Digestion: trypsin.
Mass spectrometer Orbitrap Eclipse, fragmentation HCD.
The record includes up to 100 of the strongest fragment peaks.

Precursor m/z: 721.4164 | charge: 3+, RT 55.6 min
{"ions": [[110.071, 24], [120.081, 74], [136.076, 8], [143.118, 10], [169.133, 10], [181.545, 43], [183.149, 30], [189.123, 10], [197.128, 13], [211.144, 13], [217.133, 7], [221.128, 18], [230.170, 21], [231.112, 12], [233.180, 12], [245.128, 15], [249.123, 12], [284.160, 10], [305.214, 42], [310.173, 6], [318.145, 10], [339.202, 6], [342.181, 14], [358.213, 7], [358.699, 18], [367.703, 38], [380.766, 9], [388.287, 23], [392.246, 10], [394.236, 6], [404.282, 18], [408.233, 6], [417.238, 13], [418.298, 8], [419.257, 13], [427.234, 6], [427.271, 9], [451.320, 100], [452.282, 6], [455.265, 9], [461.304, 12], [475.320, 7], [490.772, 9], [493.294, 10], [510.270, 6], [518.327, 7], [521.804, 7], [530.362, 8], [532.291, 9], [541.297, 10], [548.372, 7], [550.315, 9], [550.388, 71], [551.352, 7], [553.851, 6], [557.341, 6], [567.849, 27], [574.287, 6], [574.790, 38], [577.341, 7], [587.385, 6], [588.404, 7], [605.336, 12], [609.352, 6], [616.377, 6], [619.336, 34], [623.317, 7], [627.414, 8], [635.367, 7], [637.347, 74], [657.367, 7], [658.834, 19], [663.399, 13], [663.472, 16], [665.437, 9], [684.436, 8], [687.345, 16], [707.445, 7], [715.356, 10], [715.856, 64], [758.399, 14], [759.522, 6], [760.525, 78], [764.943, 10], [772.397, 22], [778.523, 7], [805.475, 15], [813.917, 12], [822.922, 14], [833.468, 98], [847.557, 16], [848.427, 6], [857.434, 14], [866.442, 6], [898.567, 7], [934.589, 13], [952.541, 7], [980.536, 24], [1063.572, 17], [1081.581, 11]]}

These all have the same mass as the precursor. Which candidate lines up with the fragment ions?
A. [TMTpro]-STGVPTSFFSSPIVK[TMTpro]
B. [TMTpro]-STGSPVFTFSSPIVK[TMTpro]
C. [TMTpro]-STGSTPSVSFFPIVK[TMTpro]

B, namely [TMTpro]-STGSPVFTFSSPIVK[TMTpro]. Tally of matched b and y ions: 11 for A, 14 for B and 9 for C.

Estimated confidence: 0.99
Assignments: 451.32 (y1); 833.47 (b6); 760.53 (y4); 120.08 (imm. F); 637.35 (b4); 550.39 (y2); 305.21 (tag ion); 619.34 (b4-H2O); 980.54 (b7); 1063.57 (b8-H2O); 847.56 (y5); 663.47 (y3); 805.48 (a6); 934.59 (y6); 1081.58 (b8); 284.16 (int SPV); 493.29 (b2); 392.25 (b1); 550.32 (b3); 380.77 (y4++); 952.54 (a7); 609.35 (a4)